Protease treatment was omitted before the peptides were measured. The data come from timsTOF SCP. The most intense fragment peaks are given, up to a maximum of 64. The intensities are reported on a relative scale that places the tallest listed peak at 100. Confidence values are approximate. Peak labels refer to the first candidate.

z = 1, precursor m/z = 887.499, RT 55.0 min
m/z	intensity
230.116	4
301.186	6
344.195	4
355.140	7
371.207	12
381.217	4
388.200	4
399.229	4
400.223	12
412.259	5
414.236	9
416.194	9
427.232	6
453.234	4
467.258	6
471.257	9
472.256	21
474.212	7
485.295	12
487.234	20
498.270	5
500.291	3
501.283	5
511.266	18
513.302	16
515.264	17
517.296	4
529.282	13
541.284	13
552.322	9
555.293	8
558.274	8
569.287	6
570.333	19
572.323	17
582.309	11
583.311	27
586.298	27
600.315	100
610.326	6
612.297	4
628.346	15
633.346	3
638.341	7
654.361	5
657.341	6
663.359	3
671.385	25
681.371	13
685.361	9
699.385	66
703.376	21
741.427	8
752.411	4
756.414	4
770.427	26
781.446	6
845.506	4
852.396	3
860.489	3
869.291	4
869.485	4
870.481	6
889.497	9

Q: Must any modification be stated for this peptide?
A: No, none to report.

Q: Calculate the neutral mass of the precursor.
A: The value is 886.492 Da, the product of (m/z − 1.00728) and 1.

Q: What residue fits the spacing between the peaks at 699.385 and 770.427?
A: The peaks are 71.042 apart, matching alanine (A) with residue mass 71.037.

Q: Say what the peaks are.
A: 517.296 [y6], 703.376 [y7], 371.207 [b3], 472.256 [b4], 529.282 [b5], 600.315 [b6], 699.385 [b7], 770.427 [b8], 685.361 [y7-H2O], 511.266 [b5-H2O], 582.309 [b6-H2O], 681.371 [b7-H2O], 752.411 [b8-H2O], 501.283 [a5], 572.323 [a6], 671.385 [a7], 869.485 [prec-H2O], 870.481 [prec-NH3], 230.116 [int TGA], 416.194 [int WTGA]

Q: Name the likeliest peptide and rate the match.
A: AIWTGAVAV
Certainty: 99%

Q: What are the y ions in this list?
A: y6 and y7.

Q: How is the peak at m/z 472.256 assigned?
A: m/z 472.256 = b4; the first 4 residues (AIWT), charge 1+.

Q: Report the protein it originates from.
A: Transmembrane protein 176A (TMEM176A, Q96HP8), residues 89 to 97.

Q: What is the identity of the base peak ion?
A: What appears at m/z 600.315 is b6, namely the first 6 residues (AIWTGA), charge 1+.